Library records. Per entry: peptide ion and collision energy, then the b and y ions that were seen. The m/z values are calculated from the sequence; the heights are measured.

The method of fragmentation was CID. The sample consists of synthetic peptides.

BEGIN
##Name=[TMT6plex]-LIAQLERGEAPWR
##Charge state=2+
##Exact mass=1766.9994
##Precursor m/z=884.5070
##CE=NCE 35
m/z	relative abundance	Annotation
1239.726	1000	b9
529.288	985	y4
715.352	382	y6
897.561	353	b6
655.434	323	b4
797.451	294	b12++
1310.763	279	b10
456.338	265	b2
343.254	250	b1
768.518	250	b5
1053.662	235	b7
871.453	206	y7
1593.895	206	b12
527.375	191	b3
620.367	132	b9++
458.251	118	y3
656.841	118	y11++
704.411	118	b11++
713.383	118	y12++
1110.683	74	b8
1241.639	74	y10
1312.676	74	y11
1425.760	74	y12
658.331	59	y5
361.198	29	y2
555.845	29	b8++
557.294	29	y9++
621.323	29	y10++
1000.496	29	y8
1113.580	29	y9
358.180	15	y6++
436.230	15	y7++
500.752	15	y8++
1407.816	15	b11
END

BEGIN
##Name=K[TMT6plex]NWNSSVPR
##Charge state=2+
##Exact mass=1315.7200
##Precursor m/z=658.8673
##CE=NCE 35
m/z	relative abundance	Annotation
371.240	1000	y3
946.494	889	b6
1045.563	833	b7
458.272	389	y4
1142.616	361	b8
472.308	333	b2
272.172	278	y2
859.462	278	b5
772.430	194	b4
845.426	194	y7
545.304	167	y5
473.751	111	b6++
430.235	83	b5++
959.469	56	y8
273.156	28	y5++
386.719	28	b4++
END

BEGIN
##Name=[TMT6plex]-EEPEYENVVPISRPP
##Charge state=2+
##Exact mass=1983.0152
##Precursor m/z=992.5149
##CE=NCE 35
m/z	relative abundance	Annotation
666.393	1000	y6
886.457	910	b13++
1318.636	810	b9
934.983	790	b14++
1496.774	640	y13
1219.568	490	b8
488.255	400	b2
877.414	400	b5
714.351	240	b4
765.462	220	y7
1120.500	220	b7
1270.679	200	y11
359.213	190	b1
1006.457	180	b6
1625.817	120	y14
864.530	110	y8
1107.616	80	y10
1399.722	70	y12
569.341	50	y5
456.257	40	y4
554.311	40	y10++
748.891	30	y13++
1528.773	30	b11
1771.906	30	b13
585.308	20	b3
1615.805	20	b12
489.790	10	y9++
END